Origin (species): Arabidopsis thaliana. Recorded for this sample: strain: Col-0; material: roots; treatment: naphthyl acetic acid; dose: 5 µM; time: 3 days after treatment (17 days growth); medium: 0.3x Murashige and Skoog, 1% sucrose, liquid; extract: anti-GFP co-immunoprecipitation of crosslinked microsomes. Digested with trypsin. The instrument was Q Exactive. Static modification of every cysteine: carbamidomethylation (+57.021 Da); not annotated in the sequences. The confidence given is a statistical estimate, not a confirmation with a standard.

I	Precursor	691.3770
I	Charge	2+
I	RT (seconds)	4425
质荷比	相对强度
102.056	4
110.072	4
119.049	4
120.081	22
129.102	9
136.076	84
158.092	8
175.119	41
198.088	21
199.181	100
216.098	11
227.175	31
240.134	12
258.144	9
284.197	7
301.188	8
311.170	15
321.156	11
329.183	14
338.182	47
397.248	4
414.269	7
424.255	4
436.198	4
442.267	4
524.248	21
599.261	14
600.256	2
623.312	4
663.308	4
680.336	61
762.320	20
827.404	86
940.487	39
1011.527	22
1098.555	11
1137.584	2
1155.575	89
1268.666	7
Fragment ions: 175.119 (y1+); 338.182 (y2+); 524.248 (y4+); 623.312 (y5+); 680.336 (y6+); 827.404 (y7+); 940.487 (y8+); 1011.527 (y9+); 1098.555 (y10+); 1155.575 (y11+); 1268.666 (y12+); 227.175 (b2+); 284.197 (b3+); 442.267 (b5+); 158.092 (y1-NH3+); 321.156 (y2-NH3+); 663.308 (y6-NH3+); 424.255 (b5-H2O+); 199.181 (a2+); 414.269 (a5+); 198.088 (GSA-H2O internal); 216.098 (GSA internal); 240.134 (LGS-H2O internal); 258.144 (LGS internal); 329.183 (LGSA internal); 102.056 (Imm-E); 120.081 (Imm-F); 136.076 (Imm-Y)
Assignment: LLGSALFGVGEYR (prob. 0.99)
Modifications: none | Chemical formula: C64H100N16O18 | Calculated monoisotopic mass: 1380.7402 Da | Error: -0.5 ppm | Intensity explained: 90% | Bonds covered: 11 of 12